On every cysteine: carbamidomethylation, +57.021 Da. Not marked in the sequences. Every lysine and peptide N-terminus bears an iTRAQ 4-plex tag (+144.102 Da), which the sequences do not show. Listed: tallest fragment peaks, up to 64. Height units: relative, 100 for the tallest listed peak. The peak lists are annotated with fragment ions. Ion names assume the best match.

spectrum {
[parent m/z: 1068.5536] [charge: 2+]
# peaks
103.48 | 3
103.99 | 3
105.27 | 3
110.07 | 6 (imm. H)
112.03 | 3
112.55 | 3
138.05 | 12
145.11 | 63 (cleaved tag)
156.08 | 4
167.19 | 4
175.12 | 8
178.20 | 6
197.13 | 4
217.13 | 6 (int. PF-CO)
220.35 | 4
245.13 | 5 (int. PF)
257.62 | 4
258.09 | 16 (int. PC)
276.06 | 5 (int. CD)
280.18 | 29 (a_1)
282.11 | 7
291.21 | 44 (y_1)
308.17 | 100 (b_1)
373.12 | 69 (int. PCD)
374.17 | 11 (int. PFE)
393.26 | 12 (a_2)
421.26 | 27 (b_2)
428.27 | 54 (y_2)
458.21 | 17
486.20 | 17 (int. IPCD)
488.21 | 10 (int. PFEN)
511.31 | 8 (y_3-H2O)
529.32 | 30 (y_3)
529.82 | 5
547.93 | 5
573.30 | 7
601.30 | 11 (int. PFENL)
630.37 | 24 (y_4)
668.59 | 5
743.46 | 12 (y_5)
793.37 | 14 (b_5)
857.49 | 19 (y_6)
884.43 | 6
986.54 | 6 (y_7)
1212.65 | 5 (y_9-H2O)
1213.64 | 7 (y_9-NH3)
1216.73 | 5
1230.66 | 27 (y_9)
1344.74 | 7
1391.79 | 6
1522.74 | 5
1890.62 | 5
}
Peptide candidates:
  YIPCDIPFENLTTHK 99%
PTMs: only the fixed ones
Share of listed intensity explained: 82%
Backbone bonds with an ion: 11 of 14
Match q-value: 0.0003
Species: Mus musculus
Order taken from the database: P3-D5, P7-F8

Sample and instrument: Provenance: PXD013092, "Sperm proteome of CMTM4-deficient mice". The biological material was derived from Mus musculus. Conditions of this sample: material: sperm; itraq mix: Cmtm4 knockout and wild type. Protease used: trypsin. Recorded on Q Exactive.